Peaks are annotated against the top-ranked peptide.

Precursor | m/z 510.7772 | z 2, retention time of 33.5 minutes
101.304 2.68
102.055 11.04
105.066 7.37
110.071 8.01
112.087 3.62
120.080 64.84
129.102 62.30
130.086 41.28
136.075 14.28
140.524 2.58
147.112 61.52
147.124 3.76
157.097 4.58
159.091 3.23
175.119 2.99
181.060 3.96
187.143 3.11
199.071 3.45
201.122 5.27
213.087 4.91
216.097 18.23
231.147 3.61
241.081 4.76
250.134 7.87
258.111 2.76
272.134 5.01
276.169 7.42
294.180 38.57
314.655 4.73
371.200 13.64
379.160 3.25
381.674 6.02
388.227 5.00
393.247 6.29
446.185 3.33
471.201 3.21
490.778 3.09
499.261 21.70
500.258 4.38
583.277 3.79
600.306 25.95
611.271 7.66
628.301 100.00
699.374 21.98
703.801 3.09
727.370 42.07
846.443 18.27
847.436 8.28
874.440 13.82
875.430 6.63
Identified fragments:
| m/z | ion |
|---|---|
| 147.112 | y1 |
| 294.180 | y2 |
| 393.247 | y3 |
| 272.134 | b2 |
| 371.200 | b3 |
| 499.261 | b4 |
| 250.134 | b4^2 |
| 628.301 | b5 |
| 314.655 | b5^2 |
| 727.370 | b6 |
| 874.440 | b7 |
| 129.102 | y1-H2O |
| 130.086 | y1-NH3 |
| 276.169 | y2-H2O |
| 611.271 | b5-NH3 |
| 600.306 | a5 |
| 699.374 | a6 |
| 846.443 | a7 |
| 102.055 | imm E |
| 112.087 | imm R-NH3 |
| 120.080 | imm F |
Leading candidate: RDVQEVFK, 0.99
PTMs: none
Formula: C45H73N13O14
Monoisotopic mass: 1019.5400 Da
Error: -0.1 ppm
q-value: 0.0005
Neutral mass: 1019.540 Da

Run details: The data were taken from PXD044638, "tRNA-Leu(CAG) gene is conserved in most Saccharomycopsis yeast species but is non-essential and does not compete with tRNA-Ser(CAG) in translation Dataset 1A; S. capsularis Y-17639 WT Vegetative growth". The origin of the sample is Saccharomycopsis capsularis. Sample conditions: strain: NRRL Y-17639; genotype: wild type; material: cells; medium: YPD agar; time: vegetative growth, 3 days. Proteolytic enzyme: trypsin. The spectra come from Q Exactive, and fragmentation was by HCD.